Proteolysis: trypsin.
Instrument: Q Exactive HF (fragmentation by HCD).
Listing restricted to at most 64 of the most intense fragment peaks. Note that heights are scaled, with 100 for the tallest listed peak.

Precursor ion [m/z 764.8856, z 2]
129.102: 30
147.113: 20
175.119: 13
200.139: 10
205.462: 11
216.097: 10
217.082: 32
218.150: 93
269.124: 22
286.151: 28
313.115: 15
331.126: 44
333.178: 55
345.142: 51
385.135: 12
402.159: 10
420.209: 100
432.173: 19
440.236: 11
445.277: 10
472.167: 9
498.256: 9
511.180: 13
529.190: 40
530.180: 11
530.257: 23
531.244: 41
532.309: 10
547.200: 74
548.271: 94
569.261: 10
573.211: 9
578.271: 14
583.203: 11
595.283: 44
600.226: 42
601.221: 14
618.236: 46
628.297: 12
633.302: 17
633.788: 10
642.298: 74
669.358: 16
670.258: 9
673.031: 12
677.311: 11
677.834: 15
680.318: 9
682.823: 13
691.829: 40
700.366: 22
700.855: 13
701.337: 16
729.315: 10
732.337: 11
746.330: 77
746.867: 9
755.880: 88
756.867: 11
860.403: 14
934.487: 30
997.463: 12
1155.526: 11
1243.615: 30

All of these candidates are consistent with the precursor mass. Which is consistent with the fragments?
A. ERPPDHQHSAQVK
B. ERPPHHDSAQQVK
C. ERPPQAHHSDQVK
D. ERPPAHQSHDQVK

Answer: A

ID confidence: 99%
Peak identities: 129.102 -> y1-H2O, 147.113 -> y1, 269.124 -> b2-NH3, 286.151 -> b2, 445.277 -> y4, 532.309 -> y5, 569.261 -> b10-H2O^2, 578.271 -> b10^2, 595.283 -> b5, 633.302 -> b11-H2O^2, 633.788 -> b11-NH3^2, 642.298 -> b11^2, 669.358 -> y6, 682.823 -> b12-H2O^2, 691.829 -> b12^2, 700.366 -> y12^2, 732.337 -> b6, 755.880 -> prec-H2O^2, 860.403 -> b7, 934.487 -> y8, 997.463 -> b8, 1155.526 -> b10, 1243.615 -> y11